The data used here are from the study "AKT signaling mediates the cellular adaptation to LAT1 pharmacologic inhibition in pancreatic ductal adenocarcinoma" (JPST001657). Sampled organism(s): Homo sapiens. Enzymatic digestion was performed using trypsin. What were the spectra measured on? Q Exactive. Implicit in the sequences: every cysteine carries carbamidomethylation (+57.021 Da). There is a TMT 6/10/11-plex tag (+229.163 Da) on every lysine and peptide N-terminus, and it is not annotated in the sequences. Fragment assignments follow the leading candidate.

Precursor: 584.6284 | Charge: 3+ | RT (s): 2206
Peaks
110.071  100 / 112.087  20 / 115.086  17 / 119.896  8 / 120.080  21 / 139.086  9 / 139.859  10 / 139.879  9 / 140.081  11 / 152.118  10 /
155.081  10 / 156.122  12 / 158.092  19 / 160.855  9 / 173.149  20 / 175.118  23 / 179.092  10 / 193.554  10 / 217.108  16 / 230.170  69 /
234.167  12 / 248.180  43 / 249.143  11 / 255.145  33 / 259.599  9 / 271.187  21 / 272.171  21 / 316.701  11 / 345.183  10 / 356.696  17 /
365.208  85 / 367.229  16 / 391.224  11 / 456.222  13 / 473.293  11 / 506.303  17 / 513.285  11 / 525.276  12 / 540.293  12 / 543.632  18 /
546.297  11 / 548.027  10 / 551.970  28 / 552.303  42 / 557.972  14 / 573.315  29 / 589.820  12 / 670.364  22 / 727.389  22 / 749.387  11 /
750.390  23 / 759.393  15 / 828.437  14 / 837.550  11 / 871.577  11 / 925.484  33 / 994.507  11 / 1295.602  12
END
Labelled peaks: y1 at 175.118 | y2 at 272.171 | y5 at 573.315 | y6 at 670.364 | y7 at 727.389 | y8 at 828.437 | y9 at 925.484 | b1 at 367.229 | y1-NH3 at 158.092 | y2-NH3 at 255.145 | y10-H3PO4 at 994.507 | b2-NH3 at 506.303 | b4-H3PO4++ at 365.208 | b9-H3PO4++ at 589.820 | prec-H3PO4+++ at 551.970 | internal GP at 155.081 | imm. H at 110.071 | imm. R-NH3 at 112.087 | imm. F at 120.080 | whole tag at 230.170 | prec-H3PO4+++ M+1 at 552.303
Interpretation: HRHS(+79.97)PTGPPGFPR [99%]
Modified residues: phosphorylation on S4
Molecular formula: C72[13C]4H116N24[15N]O21P
Precursor error: +0.8 ppm
Matched intensity: 57%
Bonds covered: 8 of 12